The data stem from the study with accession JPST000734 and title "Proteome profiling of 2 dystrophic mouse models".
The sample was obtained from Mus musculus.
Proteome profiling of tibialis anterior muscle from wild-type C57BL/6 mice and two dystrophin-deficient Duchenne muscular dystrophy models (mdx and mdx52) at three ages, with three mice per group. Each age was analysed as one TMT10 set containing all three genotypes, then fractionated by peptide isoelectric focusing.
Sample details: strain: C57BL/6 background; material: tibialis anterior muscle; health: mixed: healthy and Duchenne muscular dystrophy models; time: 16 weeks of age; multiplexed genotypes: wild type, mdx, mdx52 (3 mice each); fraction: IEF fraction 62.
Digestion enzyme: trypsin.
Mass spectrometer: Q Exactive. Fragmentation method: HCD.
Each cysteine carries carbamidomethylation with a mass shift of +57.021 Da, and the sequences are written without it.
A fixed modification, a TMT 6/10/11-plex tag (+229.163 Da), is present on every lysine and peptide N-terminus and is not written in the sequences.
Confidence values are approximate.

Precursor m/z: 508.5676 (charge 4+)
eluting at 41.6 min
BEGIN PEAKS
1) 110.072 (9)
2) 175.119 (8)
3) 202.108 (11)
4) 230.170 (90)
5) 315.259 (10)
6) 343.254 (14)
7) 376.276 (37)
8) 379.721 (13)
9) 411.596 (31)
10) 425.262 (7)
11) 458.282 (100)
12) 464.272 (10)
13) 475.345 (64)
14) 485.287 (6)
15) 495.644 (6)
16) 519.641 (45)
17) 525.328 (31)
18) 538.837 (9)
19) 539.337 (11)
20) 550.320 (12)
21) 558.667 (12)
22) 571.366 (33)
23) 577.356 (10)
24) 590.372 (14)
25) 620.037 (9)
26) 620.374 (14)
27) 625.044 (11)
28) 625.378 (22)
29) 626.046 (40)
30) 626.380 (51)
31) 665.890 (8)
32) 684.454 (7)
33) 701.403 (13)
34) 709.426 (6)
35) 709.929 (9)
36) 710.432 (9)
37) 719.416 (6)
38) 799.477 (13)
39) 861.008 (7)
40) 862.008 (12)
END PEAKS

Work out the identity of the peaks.
| m/z | ion |
|---|---|
| 376.276 | y1 |
| 475.345 | y2 |
| 590.372 | y3 |
| 719.416 | y4 |
| 538.837 | y5++ |
| 411.596 | y6+++ |
| 525.328 | y9+++ |
| 343.254 | b1 |
| 458.282 | b2 |
| 571.366 | b3 |
| 684.454 | b4 |
| 799.477 | b5 |
| 519.641 | b9+++ |
| 701.403 | y4-H2O |
| 665.890 | y7-NH3++ |
| 315.259 | a1 |
| 230.170 | whole tag |
| 539.337 | y5++ 13C |

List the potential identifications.
IDLLDRKEDVK [0.99]

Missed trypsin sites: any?
Yes: after R6 and K7 (2 in all).

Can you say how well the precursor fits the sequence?
That is an error of +3.4 ppm, since the calculated m/z is 508.5659.

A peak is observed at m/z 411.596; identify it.
What appears at m/z 411.596 is y6+++, namely the last 6 residues (RKEDVK), charge 3+.

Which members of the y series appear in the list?
y1, y2, y3, y4, y5, y6 and y9.